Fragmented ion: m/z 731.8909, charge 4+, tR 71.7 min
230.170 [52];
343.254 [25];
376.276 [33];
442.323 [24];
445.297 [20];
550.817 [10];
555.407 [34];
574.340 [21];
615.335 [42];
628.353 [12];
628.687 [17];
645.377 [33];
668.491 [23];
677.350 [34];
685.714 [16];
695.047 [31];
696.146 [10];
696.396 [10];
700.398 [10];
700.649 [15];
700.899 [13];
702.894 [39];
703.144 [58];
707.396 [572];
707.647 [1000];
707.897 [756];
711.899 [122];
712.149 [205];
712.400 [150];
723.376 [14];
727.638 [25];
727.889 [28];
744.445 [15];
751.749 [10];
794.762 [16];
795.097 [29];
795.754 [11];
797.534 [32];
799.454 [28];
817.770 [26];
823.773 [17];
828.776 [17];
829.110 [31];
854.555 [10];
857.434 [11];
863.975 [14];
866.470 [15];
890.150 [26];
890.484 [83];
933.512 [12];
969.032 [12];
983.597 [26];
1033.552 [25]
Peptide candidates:
1) (+229.16)-LVILEGELERSEERAEVAES(+79.97)K(+229.16)	0.99
Elemental formula: C117[13C]8H213N30[15N]2O45P | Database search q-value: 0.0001 | Protein match: Tropomyosin beta chain (Tpm2, P58774) | Protein's organism: Mus musculus | Measured neutral mass: 2923.534 Da
Fragment matches: y1 +K(+229.16) = 376.276 | b1 +(+229.16)-L = 343.254 | b2 +V = 442.323 | b3 +I = 555.407 | b4 +L = 668.491 | b5 +E = 797.534 | b6 +G = 854.555 | b7 +E = 983.597 | b12++ = 799.454 | b13++ +E = 863.975 | b14+++ +R = 628.353 | b16+++ +AE = 695.047 | b18+++ +VA = 751.749 | b19+++ +E = 794.762 | y2-H3PO4 = 445.297 | y3-H3PO4 = 574.340 | y4-H3PO4 = 645.377 | y5-H3PO4 = 744.445 | y8-H3PO4++ = 550.817 | y9-H3PO4++ = 615.335 | y11-H3PO4++ = 723.376 | b14-NH3++ = 933.512 | b15-NH3++ = 969.032 | b16-NH3++ = 1033.552 | parent-H3PO4++++ = 707.396 | parent-NH3++++ = 727.638 | intact tag = 230.170 | b14+++ 13C = 628.687 | parent-H3PO4++++ 13C = 707.647 | parent-H3PO4++++ 13C2 = 707.897 | parent-NH3++++ 13C = 727.889 | b19+++ 13C = 795.097

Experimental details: organism=Mus musculus. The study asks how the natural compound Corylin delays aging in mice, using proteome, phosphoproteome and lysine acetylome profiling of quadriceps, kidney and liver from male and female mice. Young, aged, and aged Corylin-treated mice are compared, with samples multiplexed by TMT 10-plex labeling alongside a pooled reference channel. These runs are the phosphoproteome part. Sample conditions: strain: C57BL/6J; material: quadriceps muscle; extract: TiO2 phosphopeptide enrichment (acetyl-lysine flow-through); sex: male; mixed groups: young, aged, aged + Corylin, pooled reference. The protein sample was treated with trypsin for digestion. Spectrometer: Orbitrap Fusion Lumos.